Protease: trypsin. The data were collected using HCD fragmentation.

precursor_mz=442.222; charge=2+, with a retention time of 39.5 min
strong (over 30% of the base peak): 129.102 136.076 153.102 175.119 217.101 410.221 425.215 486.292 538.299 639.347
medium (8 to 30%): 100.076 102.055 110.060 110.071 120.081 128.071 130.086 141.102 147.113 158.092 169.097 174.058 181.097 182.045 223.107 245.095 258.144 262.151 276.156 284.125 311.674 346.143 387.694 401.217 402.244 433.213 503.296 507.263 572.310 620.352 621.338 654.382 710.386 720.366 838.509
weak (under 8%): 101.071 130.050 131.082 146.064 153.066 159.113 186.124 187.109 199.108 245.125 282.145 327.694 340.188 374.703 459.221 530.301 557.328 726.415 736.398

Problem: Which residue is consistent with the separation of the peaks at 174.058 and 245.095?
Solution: Taking the difference yields 71.037, in agreement with alanine (A), residue mass 71.037.

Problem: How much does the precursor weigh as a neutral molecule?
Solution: Neutral mass: 882.429 Da; formula: (m/z − 1.00728) × 2.

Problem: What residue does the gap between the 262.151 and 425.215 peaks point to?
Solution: Observed 163.064, residue mass 163.063, matched to tyrosine (Y).

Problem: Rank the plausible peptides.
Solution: (+42.01)-MATLYSR (high)

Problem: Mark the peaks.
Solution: 175.12: y1+ | 262.15: y2+ | 425.22: y3+ | 538.30: y4+ | 639.35: y5+ | 710.39: y6+ | 174.06: b1+ | 245.10: b2+ | 346.14: b3+ | 158.09: y1-NH3+ | 245.13: y2-NH3+ | 621.34: y5-H2O+ | 146.06: a1+ | 217.10: a2+ | 433.21: parent-H2O++ | 136.08: immonium Y

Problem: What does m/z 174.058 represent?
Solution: The peak at m/z 174.058 comes from b1+, that is, the first residue (M), charge 1+.

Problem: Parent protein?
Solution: Prostaglandin-H2 D-isomerase (PTGDS, P41222), residues 145 to 151.

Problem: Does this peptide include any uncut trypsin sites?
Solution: Zero.